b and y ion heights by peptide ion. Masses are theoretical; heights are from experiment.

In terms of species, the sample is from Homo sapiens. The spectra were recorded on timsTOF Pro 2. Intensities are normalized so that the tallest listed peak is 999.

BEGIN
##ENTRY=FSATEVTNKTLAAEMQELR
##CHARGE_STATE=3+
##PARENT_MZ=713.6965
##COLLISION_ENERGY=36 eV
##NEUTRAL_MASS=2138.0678
pico 235.108 intens. 670 [b2];
pico 288.203 intens. 465 [y2];
pico 417.246 intens. 261 [y3];
pico 474.234 intens. 238 [y8^2];
pico 536.235 intens. 238 [b5];
pico 545.304 intens. 431 [y4];
pico 596.814 intens. 136 [b11^2];
pico 635.304 intens. 601 [b6];
pico 676.345 intens. 613 [y5];
pico 702.369 intens. 999 [y12^2];
pico 752.893 intens. 329 [y13^2];
pico 802.427 intens. 307 [y14^2];
pico 805.387 intens. 885 [y6];
pico 866.949 intens. 851 [y15^2];
pico 876.424 intens. 636 [y7];
pico 917.472 intens. 261 [y16^2];
pico 947.461 intens. 431 [y8];
pico 952.991 intens. 125 [y17^2];
pico 978.489 intens. 601 [b9];
pico 996.507 intens. 693 [y18^2];
pico 1060.546 intens. 545 [y9];
pico 1079.537 intens. 318 [b10];
pico 1161.593 intens. 624 [y10];
pico 1403.731 intens. 272 [y12];
pico 1504.779 intens. 114 [y13]
END

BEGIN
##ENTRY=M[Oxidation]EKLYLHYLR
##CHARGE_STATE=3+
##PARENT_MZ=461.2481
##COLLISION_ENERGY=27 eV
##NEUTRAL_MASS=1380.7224
pico 259.636 intens. 517 [b4^2];
pico 351.208 intens. 415 [y5^2];
pico 518.264 intens. 186 [b4];
pico 588.325 intens. 618 [y4];
pico 617.851 intens. 93 [y9^2];
pico 681.328 intens. 999 [b5];
pico 701.409 intens. 220 [y5];
pico 794.412 intens. 229 [b6];
pico 864.473 intens. 93 [y6]
END

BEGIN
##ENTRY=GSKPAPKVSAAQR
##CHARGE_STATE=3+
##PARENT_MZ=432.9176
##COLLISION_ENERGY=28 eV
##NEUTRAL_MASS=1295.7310
pico 273.156 intens. 196 [b3];
pico 316.180 intens. 93 [y6^2];
pico 370.208 intens. 83 [b4];
pico 374.215 intens. 124 [y3];
pico 380.227 intens. 193 [y7^2];
pico 428.754 intens. 238 [y8^2];
pico 441.246 intens. 76 [b5];
pico 445.252 intens. 324 [y4];
pico 464.272 intens. 83 [y9^2];
pico 512.799 intens. 141 [y10^2];
pico 532.284 intens. 999 [y5];
pico 538.298 intens. 90 [b6];
pico 631.352 intens. 269 [y6];
pico 666.393 intens. 124 [b7];
pico 759.447 intens. 152 [y7];
pico 856.500 intens. 131 [y8];
pico 927.537 intens. 41 [y9]
END

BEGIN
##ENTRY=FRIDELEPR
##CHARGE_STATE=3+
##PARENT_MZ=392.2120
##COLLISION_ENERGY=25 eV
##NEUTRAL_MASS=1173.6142
pico 272.172 intens. 606 [y2];
pico 304.177 intens. 197 [b2];
pico 401.214 intens. 189 [y3];
pico 417.261 intens. 87 [b3];
pico 514.280 intens. 315 [y8^2];
pico 514.298 intens. 291 [y4];
pico 532.288 intens. 999 [b4];
pico 643.341 intens. 268 [y5];
pico 661.330 intens. 181 [b5];
pico 774.414 intens. 299 [b6]
END